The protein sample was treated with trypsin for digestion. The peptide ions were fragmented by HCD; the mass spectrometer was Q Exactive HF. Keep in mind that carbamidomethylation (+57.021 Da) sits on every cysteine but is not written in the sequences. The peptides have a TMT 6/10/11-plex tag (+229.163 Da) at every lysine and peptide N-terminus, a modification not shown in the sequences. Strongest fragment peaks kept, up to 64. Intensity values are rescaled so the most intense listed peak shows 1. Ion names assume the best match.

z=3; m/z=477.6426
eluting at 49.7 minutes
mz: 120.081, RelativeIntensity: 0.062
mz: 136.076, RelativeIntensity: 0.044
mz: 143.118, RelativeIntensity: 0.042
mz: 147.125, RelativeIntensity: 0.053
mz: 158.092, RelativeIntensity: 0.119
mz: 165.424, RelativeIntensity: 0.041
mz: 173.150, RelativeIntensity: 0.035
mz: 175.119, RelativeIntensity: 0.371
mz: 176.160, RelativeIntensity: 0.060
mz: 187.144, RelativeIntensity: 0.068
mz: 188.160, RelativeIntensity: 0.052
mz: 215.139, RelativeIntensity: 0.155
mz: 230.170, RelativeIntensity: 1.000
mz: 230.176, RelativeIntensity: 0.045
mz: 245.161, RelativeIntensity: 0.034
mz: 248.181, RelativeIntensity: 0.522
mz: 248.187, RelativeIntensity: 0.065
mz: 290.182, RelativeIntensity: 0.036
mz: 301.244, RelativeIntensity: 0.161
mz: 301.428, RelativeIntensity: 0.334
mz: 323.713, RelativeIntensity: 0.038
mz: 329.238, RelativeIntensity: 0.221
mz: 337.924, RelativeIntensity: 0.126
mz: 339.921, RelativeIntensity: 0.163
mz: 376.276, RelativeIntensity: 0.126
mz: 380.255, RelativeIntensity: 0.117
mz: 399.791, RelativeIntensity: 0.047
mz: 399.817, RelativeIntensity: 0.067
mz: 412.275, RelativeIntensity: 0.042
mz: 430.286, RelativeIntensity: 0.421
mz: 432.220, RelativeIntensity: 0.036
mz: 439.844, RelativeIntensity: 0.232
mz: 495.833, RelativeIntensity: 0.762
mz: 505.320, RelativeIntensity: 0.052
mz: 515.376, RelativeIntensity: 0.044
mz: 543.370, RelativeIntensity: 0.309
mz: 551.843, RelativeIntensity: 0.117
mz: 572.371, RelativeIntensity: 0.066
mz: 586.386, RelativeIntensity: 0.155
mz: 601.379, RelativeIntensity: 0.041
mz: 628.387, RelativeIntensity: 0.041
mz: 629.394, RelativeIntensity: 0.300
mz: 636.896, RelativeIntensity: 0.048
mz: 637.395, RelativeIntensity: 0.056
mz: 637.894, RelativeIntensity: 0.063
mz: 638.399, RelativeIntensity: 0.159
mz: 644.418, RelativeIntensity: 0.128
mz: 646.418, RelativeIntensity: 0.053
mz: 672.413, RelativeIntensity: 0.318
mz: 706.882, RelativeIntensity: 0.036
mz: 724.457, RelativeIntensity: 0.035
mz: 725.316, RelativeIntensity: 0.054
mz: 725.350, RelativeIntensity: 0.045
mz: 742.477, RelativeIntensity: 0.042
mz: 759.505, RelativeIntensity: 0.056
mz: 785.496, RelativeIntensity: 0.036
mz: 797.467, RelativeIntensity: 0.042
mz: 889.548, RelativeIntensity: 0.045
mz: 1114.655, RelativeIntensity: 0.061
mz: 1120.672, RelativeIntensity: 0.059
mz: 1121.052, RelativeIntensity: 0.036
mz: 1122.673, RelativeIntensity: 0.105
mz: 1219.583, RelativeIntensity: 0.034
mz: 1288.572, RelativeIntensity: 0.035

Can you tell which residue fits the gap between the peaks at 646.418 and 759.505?
That is a gap of 113.087, so it matches leucine or isoleucine (L/I) (residue mass 113.084).

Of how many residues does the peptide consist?
Peptide length = 8 residues.

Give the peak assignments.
[(175.12, "y1+ +R"), (646.42, "y3+ +KN"), (323.71, "y3++"), (759.51, "y4+ +L"), (380.26, "y4++"), (430.29, "b2+ +TV"), (543.37, "b3+ +I"), (672.41, "b4+ +E"), (785.50, "b5+ +L"), (158.09, "y1-NH3+"), (629.39, "y3-NH3+"), (742.48, "y4-NH3+"), (412.28, "b2-H2O+"), (515.38, "a3+"), (644.42, "a4+"), (230.17, "tag ion")]

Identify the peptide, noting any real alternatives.
TVIELKNR
Assignment confidence: 85%
Lower-ranked matches: VTIELKNR (10%)

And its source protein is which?
Leukocyte surface antigen CD47 (Cd47, Q61735), residues 123 to 130.